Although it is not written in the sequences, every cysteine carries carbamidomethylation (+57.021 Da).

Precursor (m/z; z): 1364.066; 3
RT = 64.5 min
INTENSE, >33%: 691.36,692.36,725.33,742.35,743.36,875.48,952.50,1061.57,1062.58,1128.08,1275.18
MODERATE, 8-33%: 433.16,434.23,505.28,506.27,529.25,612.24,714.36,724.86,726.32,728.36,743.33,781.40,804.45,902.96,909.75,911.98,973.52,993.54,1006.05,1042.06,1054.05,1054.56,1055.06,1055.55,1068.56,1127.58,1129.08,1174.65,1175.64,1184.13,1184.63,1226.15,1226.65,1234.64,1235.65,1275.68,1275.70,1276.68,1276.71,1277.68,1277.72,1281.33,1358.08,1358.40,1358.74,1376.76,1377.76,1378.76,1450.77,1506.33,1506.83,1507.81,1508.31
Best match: LNGEGTGLPLGINDPILFWVM[Oxidation]LTVFTTIWALWATSVK
Confidence: 90%
Modified residues: oxidation on M21 | Formula: C195H297N43O51S | Bond coverage: 17 of 36 | Protein: PSII 6.1 kDa protein (psbW, D8VER0) | Position in protein: 54-90 | Order not shown by the fragments: L1-L8, P9-L10, G11-F18, V24-F25, T34-K37
Peak annotations: y4 434.23, y5 505.28, b7-NH3 612.24, y6 691.36, y6 13C 692.36, a8 714.36, b8-NH3 or b15++ 725.33, b8 742.35, b8 13C 743.33, y7 804.45, y8 875.48, b18++ 911.98, b10 952.50, y18++ 1042.06, b20++ 1054.05, y9 1061.57, b21++ 1128.08, y10 1174.65, y10 13C 1175.64, b22++ 1184.13, b23++ 1234.64, b24-H2O++ 1275.18, y11 1275.68, y12 1376.76, y12 13C 1377.76, b28-H2O++ 1506.33

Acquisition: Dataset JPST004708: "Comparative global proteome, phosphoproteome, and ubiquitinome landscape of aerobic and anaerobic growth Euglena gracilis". Biological source: Euglena gracilis. Sample conditions: strain: NIES-48; material: cells; treatment: anaerobic (sealed, dark, no shaking, 2 days); medium: nitrogen-free modified Cramer-Myers medium pH 3.5; extract: K-epsilon-GG ubiquitin remnant peptide enrichment; method: timsTOF HT, 60 min gradient, DDA. The digesting enzyme was trypsin. The fragment scans are low resolution (about ±0.5 m/z).